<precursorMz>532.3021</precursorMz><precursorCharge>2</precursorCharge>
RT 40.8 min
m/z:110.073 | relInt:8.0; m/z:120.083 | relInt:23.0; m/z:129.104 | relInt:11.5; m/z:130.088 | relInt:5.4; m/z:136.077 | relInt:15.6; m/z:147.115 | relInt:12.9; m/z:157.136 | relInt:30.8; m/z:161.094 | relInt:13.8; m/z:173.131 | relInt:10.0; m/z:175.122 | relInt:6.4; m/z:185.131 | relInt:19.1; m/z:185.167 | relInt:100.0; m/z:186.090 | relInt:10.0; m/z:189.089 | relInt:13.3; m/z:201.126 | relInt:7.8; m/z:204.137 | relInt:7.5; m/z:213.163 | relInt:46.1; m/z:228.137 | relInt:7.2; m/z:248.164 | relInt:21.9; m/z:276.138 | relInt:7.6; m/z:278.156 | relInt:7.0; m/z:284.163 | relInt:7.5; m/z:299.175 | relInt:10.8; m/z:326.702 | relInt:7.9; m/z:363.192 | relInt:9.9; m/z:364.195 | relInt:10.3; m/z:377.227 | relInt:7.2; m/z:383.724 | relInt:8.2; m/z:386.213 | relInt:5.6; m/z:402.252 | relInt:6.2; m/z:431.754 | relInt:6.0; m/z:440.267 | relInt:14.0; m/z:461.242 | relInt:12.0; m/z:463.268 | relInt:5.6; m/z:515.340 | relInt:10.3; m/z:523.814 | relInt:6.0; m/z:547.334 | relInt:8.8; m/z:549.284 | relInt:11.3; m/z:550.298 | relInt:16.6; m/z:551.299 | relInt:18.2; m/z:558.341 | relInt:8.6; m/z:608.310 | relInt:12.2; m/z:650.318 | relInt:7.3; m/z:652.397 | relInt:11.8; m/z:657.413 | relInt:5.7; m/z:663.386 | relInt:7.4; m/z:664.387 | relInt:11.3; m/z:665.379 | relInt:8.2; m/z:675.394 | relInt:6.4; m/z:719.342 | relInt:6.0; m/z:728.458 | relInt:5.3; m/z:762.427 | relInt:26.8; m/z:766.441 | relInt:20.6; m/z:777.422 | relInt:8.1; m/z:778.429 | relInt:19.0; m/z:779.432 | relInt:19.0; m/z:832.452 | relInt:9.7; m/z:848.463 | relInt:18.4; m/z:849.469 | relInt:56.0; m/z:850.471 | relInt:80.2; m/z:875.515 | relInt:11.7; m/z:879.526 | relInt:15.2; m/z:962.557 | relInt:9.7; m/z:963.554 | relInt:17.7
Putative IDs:
- TSLSQGIVMK (90%)
Modifications: none
Calculated mass: 1062.5743 Da
Precursor error: +14.4 ppm
Source protein: Uncharacterized protein (KIJ12_04490, A0A9Q3XU47)
Precursor neutral mass: 1062.590 Da
Residues the ladder does not order: T1-S2, G6-I7
Assigned peaks: 129.104: y1-H2O, 130.088: y1-NH3, 147.115: y1, 161.094: a2, 189.089: b2, 278.156: y2, 284.163: b3-H2O, 377.227: y3, 547.334: y5, 675.394: y6, 762.427: y7, 875.515: y8

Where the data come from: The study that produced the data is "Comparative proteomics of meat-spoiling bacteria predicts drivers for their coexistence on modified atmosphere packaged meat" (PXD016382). The sample: material: bacterial cells; medium: meat simulation medium; time: exponential growth phase. The proteins were cleaved with trypsin. The mass spectrometer used was Q Exactive HF-X, with HCD as the fragmentation method.